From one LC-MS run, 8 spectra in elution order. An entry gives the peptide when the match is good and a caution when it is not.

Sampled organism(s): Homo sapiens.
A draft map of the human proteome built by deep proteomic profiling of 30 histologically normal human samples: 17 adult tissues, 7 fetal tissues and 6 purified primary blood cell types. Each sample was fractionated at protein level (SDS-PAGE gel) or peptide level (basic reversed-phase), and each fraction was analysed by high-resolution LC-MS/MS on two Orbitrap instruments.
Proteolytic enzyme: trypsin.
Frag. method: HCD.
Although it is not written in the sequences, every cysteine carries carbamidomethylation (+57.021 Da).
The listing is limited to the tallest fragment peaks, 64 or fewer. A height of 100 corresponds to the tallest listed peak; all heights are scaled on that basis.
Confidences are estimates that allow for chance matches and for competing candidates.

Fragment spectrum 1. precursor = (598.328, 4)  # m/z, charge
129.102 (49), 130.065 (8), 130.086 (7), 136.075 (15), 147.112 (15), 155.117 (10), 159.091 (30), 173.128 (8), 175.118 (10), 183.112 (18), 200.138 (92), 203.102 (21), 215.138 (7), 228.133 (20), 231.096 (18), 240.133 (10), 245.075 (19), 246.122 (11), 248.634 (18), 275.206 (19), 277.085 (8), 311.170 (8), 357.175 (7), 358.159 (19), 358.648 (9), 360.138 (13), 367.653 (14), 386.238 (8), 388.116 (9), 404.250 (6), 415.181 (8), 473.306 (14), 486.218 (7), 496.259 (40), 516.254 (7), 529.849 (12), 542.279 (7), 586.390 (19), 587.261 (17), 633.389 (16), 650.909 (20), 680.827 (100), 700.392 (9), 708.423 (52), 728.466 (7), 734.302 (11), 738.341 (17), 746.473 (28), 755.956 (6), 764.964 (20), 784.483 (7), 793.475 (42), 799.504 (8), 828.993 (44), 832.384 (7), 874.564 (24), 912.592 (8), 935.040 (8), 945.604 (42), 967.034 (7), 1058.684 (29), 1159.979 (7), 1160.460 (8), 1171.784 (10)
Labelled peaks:
y1-H2O 129.102
y1-NH3 130.086
y1 147.112
a2 200.138
TE-CO internal 203.102
LT internal 215.138
b2 228.133
TE internal 231.096
DE internal 245.075
y2 275.206
EM(+15.99) internal 277.085
b3-H2O 311.170
AGLD internal 357.175
LDE internal 358.159
TEE internal 360.138
y3-H2O 386.238
y3 404.250
GLDE internal 415.181
y8^2+ 473.306
y9^2+ 529.849
y10^2+ 586.390
b5 587.261
y5 633.389
y11^2+ 650.909
y12^2+ 708.423
y6-H2O 728.466
b6 734.302
y6 746.473
y13-H2O^2+ 755.956
y13^2+ 764.964
y14^2+ 793.475
y15^2+ 828.993
y7 874.564
y8 945.604
y17^2+ 967.034
y9 1058.684
Suggested sequence: NLTEEM(+15.99)AGLDEIIAKLTKEKK
How sure: 99%
Alternative assignments: none in contention

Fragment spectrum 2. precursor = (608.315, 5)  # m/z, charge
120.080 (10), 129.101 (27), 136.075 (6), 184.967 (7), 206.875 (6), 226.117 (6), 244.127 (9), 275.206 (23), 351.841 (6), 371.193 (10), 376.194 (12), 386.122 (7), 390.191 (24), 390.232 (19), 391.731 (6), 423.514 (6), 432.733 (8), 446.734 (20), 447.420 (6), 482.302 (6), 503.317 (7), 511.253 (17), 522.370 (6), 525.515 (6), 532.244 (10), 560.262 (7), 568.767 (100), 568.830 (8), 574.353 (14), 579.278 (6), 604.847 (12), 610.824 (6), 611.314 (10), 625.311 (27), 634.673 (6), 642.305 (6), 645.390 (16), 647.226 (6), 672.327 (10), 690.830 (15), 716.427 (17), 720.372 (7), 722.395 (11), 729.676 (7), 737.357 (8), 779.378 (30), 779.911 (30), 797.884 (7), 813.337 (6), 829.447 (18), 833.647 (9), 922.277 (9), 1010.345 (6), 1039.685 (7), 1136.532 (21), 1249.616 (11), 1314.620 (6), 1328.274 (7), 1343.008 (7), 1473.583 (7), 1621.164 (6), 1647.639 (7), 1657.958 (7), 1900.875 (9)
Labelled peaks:
y1-H2O 129.101
DK internal 244.127
y2 275.206
AALD internal 371.193
b6^2+ 390.191
y3 390.232
b7^2+ 446.734
y4 503.317
b8^2+ 511.253
b9-NH3^2+ 560.262
b9^2+ 568.767
y5 574.353
b10^2+ 625.311
y18^3+ 634.673
y6 645.390
b11^2+ 690.830
y7 716.427
y14^2+ 722.395
b6 779.378
y15^2+ 779.911
b13^2+ 797.884
y16^2+ 829.447
b9 1136.532
b10 1249.616
Suggested sequence: HRLQN(+0.98)EIEDLMVDVERSNAAAAALDKK
How sure: 50%
Alternative assignments: HRLQ(+0.98)NEIEDLMVDVERSNAAAAALDKK (confidence 50%)
The fragments leave the site open.

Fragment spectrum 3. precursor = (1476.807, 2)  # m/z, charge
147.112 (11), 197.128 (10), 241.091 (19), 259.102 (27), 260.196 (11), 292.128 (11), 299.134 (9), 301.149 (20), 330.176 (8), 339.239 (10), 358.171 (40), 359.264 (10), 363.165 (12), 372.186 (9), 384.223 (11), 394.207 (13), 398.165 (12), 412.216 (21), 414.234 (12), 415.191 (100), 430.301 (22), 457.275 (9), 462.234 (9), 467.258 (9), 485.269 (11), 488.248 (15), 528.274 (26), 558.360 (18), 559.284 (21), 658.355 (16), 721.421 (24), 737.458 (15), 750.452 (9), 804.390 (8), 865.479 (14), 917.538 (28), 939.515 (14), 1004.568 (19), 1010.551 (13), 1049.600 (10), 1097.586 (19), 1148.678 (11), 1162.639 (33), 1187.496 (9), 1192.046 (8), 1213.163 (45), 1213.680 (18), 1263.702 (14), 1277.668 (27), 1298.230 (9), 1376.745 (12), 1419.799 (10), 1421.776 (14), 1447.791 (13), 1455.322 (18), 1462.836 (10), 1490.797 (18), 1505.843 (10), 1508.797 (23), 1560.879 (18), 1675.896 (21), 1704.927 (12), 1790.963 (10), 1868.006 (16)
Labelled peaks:
y1 147.112
PV internal 197.128
b3-H2O 241.091
b3 259.102
y2 260.196
YQ internal 292.128
PGGS internal 299.134
SGVG internal 301.149
a4 330.176
PIK internal 339.239
b4 358.171
y3 359.264
YQA internal 363.165
PGGSL internal 412.216
b5 415.191
y4 430.301
VYQA internal 462.234
PVYQ internal 488.248
b6 528.274
y5 558.360
PVYQA internal 559.284
PVYQAV internal 658.355
y6 721.421
y8 917.538
b20^2+ 939.515
y9 1004.568
y11 1162.639
y24^2+ 1213.163
y12 1277.668
y26^2+ 1298.230
y13 1376.745
y29^2+ 1419.799
y14 1447.791
b16 1505.843
y15 1560.879
y16 1675.896
b19 1790.963
Suggested sequence: (+43.01)-ASGVGLPGGSLPIKDLAVDSASPVYQAVIK
How sure: 99%
Alternative assignments: none in contention

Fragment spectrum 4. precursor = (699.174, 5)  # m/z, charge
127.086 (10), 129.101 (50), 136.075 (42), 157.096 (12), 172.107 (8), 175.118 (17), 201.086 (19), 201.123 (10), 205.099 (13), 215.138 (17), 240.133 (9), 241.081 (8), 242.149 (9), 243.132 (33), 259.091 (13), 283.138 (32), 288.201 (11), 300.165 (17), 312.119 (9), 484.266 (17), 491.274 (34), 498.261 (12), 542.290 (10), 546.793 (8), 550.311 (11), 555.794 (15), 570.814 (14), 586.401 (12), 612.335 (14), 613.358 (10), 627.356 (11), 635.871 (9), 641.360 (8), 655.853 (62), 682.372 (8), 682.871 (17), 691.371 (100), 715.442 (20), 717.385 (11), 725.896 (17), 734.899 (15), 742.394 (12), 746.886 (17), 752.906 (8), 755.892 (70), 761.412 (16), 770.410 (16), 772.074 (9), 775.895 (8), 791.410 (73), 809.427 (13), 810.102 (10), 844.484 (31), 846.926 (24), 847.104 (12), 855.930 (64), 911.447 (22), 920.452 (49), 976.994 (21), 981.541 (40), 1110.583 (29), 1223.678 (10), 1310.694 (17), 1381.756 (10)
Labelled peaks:
b1 172.107
y1 175.118
EA internal 201.086
SL internal 201.123
LE-CO internal 215.138
EE-H2O internal 241.081
QL internal 242.149
LE internal 243.132
EE internal 259.091
b2-NH3 283.138
y2 288.201
b2 300.165
y8^2+ 491.274
b4 542.290
y9-H2O^2+ 546.793
y9^2+ 555.794
b9^2+ 570.814
y5 586.401
y10^2+ 612.335
a5 613.358
b10^2+ 627.356
b5 641.360
y11^2+ 655.853
b11-H2O^2+ 682.372
b11-NH3^2+ 682.871
y12^2+ 691.371
y6 715.442
b12-H2O^2+ 725.896
b12^2+ 734.899
y13-H2O^2+ 746.886
y13^2+ 755.892
b13-H2O^2+ 761.412
y14^2+ 791.410
y7 844.484
y15-H2O^2+ 846.926
y15^2+ 855.930
y16-H2O^2+ 911.447
y16^2+ 920.452
y17^2+ 976.994
y8 981.541
y9 1110.583
y11 1310.694
b11 1381.756
Suggested sequence: (+43.01)-KQLEVEKLELQSALEEAEASLEHEEGKILR
How sure: 99%
Alternative assignments: none in contention

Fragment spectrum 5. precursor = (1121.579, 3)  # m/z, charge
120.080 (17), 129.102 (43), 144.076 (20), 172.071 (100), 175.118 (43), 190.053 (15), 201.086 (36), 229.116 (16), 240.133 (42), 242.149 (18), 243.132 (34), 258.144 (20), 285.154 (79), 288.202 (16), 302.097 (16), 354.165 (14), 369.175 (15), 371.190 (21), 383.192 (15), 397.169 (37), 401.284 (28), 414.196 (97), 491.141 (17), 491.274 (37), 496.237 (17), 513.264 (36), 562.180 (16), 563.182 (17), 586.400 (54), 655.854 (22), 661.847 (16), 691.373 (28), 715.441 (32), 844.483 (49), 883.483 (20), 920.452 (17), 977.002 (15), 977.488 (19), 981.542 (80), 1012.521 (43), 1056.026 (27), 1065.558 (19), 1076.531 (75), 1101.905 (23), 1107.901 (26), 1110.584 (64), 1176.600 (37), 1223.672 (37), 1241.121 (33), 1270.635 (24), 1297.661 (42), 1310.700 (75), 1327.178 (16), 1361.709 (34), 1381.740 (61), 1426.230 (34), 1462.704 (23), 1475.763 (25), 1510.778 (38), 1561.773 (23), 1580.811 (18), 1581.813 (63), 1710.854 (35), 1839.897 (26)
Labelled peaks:
y1 175.118
EA internal 201.086
EV internal 229.116
b2 242.149
LE internal 243.132
y2 288.202
b3-NH3 354.165
b3 371.190
y3 401.284
y8^2+ 491.274
y5 586.400
y11^2+ 655.854
b11-NH3^2+ 661.847
y12^2+ 691.373
y6 715.441
y7 844.483
y16^2+ 920.452
y17^2+ 977.002
y8 981.542
y18^2+ 1012.521
y19^2+ 1056.026
y9 1110.584
y21^2+ 1176.600
y10 1223.672
y22^2+ 1241.121
y23^2+ 1297.661
y11 1310.700
y12 1381.740
y13 1510.778
y14 1581.813
y15 1710.854
y16 1839.897
Suggested sequence: QLEVEK(+42.01)LELQSALEEAEASLEHEEGKILR
How sure: 80%
Alternative assignments: (+42.01)-QLEVEKLELQSALEEAEASLEHEEGKILR (confidence 15%)
The fragments leave the site open.

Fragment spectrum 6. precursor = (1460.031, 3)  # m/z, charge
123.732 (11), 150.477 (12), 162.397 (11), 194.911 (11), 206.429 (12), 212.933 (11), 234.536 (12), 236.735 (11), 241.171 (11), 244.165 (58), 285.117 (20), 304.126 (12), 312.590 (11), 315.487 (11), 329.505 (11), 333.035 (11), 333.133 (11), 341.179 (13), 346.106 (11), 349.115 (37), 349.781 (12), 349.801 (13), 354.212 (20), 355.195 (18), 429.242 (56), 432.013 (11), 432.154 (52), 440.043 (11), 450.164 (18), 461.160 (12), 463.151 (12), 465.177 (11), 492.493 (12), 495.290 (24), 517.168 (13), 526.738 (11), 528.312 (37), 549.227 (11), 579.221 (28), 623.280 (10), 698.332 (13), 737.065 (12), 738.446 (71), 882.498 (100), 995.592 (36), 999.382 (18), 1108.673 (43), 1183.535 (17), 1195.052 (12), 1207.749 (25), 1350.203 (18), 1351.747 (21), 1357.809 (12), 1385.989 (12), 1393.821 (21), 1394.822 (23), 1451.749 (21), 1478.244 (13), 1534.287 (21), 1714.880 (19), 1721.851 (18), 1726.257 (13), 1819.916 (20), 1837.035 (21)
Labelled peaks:
y2 244.165
b3-CH4SO 285.117
SGPV internal 341.179
b3 349.115
y3-H2O 354.212
y3-NH3 355.195
y4 429.242
b4-H2O 432.154
b4 450.164
PLVGQ internal 495.290
y5 528.312
QQYE internal 549.227
b5-H2O 579.221
y7 738.446
y9 882.498
y10 995.592
y11 1108.673
y12 1207.749
y24^2+ 1350.203
y13 1393.821
y13 isotope 1394.822
y26-NH3^2+ 1451.749
y17 1837.035
Suggested sequence: NSM(+15.99)TFSGPVEDMFGYTVQQYENEEGKWVLIGSPLVGQPK
How sure: 90%
Alternative assignments: none in contention

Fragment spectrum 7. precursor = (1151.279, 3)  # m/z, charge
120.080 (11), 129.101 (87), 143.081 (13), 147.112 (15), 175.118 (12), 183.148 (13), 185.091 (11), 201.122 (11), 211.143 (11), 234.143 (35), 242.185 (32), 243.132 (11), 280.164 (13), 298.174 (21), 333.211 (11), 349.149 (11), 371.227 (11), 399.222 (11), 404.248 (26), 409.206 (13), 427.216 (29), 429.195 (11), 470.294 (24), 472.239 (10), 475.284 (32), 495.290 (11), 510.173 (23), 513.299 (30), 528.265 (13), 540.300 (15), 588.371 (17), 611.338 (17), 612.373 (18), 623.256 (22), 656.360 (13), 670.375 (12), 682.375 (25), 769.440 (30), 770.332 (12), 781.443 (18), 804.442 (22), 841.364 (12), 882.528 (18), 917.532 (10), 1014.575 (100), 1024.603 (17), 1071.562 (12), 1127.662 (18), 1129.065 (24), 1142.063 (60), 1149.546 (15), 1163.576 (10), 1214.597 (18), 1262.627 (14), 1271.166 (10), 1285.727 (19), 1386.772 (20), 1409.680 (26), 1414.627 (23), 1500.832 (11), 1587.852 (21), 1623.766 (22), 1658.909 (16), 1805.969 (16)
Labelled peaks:
imm F 120.080
y1-H2O 129.101
b1 143.081
y1 147.112
IP-CO internal 183.148
IS internal 201.122
IP internal 211.143
y2 234.143
LK internal 242.185
EI internal 243.132
b5-NH3^2+ 298.174
y3 333.211
LKE internal 371.227
VEAV internal 399.222
y4 404.248
PISE internal 427.216
EVEA internal 429.195
LKEV internal 470.294
y5 475.284
b4-H2O 495.290
PDHC internal 510.173
b4 513.299
PISEI internal 540.300
y6 588.371
PISEIA internal 611.338
b5 612.373
PDHCI internal 623.256
y8 804.442
y9 917.532
y10 1014.575
b9 1024.603
y11 1127.662
y23^2+ 1214.597
y24-NH3^2+ 1262.627
y13 1285.727
y14 1386.772
y15 1500.832
y16 1587.852
y17 1658.909
y18 1805.969
Suggested sequence: (+43.01)-VLKEVEAVIPDHCIFASNTSALPISEIAAVSK
How sure: 90%
Alternative assignments: VLK(+43.01)EVEAVIPDHCIFASNTSALPISEIAAVSK (confidence 10%)
The fragments leave the site open.

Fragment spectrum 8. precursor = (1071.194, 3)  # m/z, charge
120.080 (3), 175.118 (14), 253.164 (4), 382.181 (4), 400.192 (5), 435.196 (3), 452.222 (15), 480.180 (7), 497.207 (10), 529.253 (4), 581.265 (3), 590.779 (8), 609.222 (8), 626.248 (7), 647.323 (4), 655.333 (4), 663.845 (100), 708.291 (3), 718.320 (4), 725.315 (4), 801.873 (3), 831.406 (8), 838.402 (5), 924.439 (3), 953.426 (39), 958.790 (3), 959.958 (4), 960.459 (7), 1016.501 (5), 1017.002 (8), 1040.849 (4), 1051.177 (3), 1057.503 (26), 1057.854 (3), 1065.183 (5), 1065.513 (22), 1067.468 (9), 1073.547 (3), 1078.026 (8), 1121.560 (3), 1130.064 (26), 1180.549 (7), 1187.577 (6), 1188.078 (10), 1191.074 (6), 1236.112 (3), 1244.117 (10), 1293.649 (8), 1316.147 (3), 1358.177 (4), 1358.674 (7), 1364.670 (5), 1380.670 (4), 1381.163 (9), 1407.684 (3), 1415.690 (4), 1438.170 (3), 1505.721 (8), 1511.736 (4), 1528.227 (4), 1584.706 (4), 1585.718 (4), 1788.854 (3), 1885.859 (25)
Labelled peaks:
imm F 120.080
y1 175.118
b3 382.181
y3-NH3 435.196
y3 452.222
b4-NH3 480.180
b4 497.207
y8^2+ 529.253
y4 581.265
b10^2+ 590.779
b5-NH3 609.222
b5 626.248
b11^2+ 647.323
y10-NH3^2+ 655.333
y10^2+ 663.845
b6-NH3 708.291
y5 718.320
b6 725.315
y6 831.406
b7 838.402
y14^2+ 924.439
b8 953.426
y15^2+ 959.958
y15^2+ isotope 960.459
y16^2+ 1016.501
y16^2+ isotope 1017.002
y8 1057.503
parent-H2O^3+ 1065.183
parent-NH3^3+ 1065.513
b9 1067.468
b18^2+ 1078.026
y18-NH3^2+ 1121.560
y18^2+ 1130.064
b10 1180.549
y19^2+ 1187.577
y19^2+ isotope 1188.078
b20^2+ 1191.074
y20^2+ 1244.117
b22^2+ 1316.147
y22^2+ 1358.177
y22^2+ isotope 1358.674
b12 1364.670
b23^2+ 1380.670
b23^2+ isotope 1381.163
y23^2+ 1415.690
b13 1511.736
y12-NH3 1584.706
y12-NH3 isotope 1585.718
b16 1885.859
Suggested sequence: (-17.03)-QNRDEVLDNLLAFVCDIRPEIHENYR
How sure: 99%
Alternative assignments: none in contention